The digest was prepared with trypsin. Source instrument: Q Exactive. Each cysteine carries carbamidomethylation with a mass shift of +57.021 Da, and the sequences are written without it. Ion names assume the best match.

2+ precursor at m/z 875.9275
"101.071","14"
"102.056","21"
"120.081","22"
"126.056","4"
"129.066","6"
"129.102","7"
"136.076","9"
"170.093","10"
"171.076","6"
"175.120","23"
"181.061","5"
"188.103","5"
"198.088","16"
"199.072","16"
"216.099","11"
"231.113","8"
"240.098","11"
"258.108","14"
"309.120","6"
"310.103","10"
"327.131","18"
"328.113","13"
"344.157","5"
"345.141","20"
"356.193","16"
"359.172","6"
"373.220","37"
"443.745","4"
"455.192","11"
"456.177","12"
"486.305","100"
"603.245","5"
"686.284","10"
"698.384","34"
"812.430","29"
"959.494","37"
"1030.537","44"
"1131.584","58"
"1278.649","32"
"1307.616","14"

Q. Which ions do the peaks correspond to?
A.
a1: 101.071
imm. E: 102.056
imm. F: 120.081
y1: 175.120
a2: 188.103
b2-H2O: 198.088
b2-NH3: 199.072
b2: 216.099
int. EQ-H2O: 240.098
int. EQ: 258.108
b3-H2O: 327.131
b3-NH3: 328.113
b3: 345.141
y3-NH3: 356.193
int. FNP: 359.172
y3: 373.220
b4-H2O: 455.192
b4-NH3: 456.177
y4: 486.305
b5-NH3: 603.245
y6: 698.384
y7: 812.430
y8: 959.494
y9: 1030.537
y10: 1131.584
y11: 1278.649

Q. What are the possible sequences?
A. QSEQFTAFNPDLPTR
Confidence in the match: 99%

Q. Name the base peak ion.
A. m/z: 486.305 | Ion: y4 | Description: the last 4 residues (LPTR), charge 1+

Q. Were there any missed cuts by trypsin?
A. No.

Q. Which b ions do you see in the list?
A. b2 and b3.

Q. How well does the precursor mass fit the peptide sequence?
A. The calculated value is m/z 875.9234, and the resulting error is +4.7 ppm.